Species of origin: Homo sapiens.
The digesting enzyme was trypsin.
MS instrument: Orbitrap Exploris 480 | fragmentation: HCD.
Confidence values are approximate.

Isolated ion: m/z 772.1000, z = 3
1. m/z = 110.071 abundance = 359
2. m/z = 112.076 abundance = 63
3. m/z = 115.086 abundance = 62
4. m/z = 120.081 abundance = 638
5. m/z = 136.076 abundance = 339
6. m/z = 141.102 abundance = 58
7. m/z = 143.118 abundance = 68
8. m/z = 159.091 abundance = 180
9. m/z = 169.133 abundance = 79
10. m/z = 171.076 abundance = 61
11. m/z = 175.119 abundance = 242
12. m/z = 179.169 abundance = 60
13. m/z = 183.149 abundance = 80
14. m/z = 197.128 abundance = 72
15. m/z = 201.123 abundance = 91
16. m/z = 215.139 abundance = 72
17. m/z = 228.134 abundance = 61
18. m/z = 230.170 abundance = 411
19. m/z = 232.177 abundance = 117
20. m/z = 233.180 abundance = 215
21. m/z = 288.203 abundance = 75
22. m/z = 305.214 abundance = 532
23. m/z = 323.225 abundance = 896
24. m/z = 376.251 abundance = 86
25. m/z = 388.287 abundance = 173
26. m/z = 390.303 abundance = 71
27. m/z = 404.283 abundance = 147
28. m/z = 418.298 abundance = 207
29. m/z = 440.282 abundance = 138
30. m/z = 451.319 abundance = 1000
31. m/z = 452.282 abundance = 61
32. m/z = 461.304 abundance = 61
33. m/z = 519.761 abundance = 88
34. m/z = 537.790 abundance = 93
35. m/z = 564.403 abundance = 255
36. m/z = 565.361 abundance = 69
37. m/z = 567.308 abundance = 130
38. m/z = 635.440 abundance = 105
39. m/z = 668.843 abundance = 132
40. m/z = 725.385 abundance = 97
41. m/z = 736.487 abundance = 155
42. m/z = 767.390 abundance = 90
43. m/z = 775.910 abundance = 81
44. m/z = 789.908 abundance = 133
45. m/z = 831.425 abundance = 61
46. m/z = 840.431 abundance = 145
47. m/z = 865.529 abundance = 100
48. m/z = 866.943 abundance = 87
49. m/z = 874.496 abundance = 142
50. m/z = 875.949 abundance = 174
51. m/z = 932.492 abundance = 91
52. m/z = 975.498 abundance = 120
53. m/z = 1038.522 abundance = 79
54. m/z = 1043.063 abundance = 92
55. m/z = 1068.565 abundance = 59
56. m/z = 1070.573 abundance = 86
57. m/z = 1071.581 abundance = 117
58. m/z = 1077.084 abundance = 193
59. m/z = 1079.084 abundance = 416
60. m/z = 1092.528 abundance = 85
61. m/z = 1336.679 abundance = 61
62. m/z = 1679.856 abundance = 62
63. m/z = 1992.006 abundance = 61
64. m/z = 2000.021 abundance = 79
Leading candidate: [TMTpro]-FDAERDALNIETAIK[TMTpro] (very strong)
Modifications: a TMTpro tag on the N-terminus and a TMTpro tag on K15
Elemental formula: C90[13C]14H170N22[15N]4O32
Monoisotopic mass: 2313.2826 Da
Mass error: -1.9 ppm
Explained intensity: 43%
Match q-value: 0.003
Peptide ends: one end was not made by the enzyme
Ions assigned: 451.319 (y1), 564.403 (y2), 635.440 (y3), 736.487 (y4), 865.529 (y5), 874.496 (y13^2+), 452.282 (b1), 567.308 (b2), 767.390 (b4), 1038.522 (b6), 519.761 (b6^2+), 1336.679 (b9), 668.843 (b9^2+), 725.385 (b10^2+), 789.908 (b11^2+), 1679.856 (b12), 840.431 (b12^2+), 875.949 (b13^2+), 932.492 (b14^2+), 1092.528 (b7-NH3), 831.425 (b12-H2O^2+), 866.943 (b13-H2O^2+), 120.081 (imm(F)), 305.214 (intact tag)